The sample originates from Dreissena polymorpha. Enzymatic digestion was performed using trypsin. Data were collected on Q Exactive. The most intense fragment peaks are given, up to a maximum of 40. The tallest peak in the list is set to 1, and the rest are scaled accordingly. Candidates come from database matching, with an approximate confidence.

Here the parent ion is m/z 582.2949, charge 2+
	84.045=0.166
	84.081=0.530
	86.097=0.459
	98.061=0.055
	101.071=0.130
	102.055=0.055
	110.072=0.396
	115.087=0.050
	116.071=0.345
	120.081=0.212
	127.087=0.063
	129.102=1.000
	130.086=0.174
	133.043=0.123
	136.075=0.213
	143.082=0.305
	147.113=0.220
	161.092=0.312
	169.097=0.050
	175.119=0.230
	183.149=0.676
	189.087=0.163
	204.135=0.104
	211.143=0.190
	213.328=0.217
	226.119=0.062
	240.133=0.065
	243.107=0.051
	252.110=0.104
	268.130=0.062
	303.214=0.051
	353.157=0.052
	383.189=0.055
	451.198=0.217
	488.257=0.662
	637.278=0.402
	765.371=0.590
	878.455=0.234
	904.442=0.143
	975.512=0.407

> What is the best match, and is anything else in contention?
STPIKWC[+57.0215]SGK
Posterior probability: 90%
Alternatives: none

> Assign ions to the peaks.
imm K-NH3 84.081
imm L/I 86.097
y1-H2O 129.102
y1-NH3 130.086
imm C(cam) 133.043
y1 147.113
a2 161.092
internal-PI-CO 183.149
b2 189.087
y2 204.135
internal-PI 211.143
b3-H2O 268.130
y6²⁺ 383.189
y4 451.198
y8²⁺ 488.257
y5 637.278
y6 765.371
y7 878.455
y8 975.512